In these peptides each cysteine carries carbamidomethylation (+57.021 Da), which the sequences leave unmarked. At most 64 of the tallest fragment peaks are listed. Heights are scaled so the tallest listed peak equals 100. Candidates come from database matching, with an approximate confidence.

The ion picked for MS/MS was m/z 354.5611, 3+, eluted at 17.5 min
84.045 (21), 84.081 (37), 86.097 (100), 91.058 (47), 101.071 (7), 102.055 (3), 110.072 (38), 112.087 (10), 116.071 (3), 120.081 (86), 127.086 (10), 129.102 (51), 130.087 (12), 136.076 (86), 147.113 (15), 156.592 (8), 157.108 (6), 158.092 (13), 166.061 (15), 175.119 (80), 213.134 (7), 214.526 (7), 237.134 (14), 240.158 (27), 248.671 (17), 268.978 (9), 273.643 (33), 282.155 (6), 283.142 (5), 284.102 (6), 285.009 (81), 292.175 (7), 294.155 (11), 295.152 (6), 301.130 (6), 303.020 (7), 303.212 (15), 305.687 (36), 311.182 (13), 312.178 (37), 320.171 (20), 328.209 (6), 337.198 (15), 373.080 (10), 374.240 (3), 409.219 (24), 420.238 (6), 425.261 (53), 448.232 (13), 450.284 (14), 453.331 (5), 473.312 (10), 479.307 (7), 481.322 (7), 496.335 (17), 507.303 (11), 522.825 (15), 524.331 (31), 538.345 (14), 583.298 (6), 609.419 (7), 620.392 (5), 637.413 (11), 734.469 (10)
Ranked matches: {"K(+43.01)RPVIIHR": 0.80, "something else": 0.20}
What each peak is:
- 86.097: Imm-L/I
- 175.119: y1
- 425.261: b3
- 110.072: Imm-H
- 312.178: y2
- 524.331: b4
- 496.335: a4
- 538.345: y4
- 158.092: y1-NH3
- 311.182: b2-NH3
- 507.303: b4-NH3
- 637.413: b5
- 112.087: Imm-R-NH3
- 734.469: y6
- 156.592: y2 2+
- 609.419: a5
- 213.134: b3 2+
- 295.152: y2-NH3
- 328.209: b2
- 157.108: y1-H2O
- 620.392: b5-NH3

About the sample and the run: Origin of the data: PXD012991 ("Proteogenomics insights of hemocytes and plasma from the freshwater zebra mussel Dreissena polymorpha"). Sample organism: Dreissena polymorpha. Proteins were subjected to digestion with trypsin. The spectra were recorded on Q Exactive.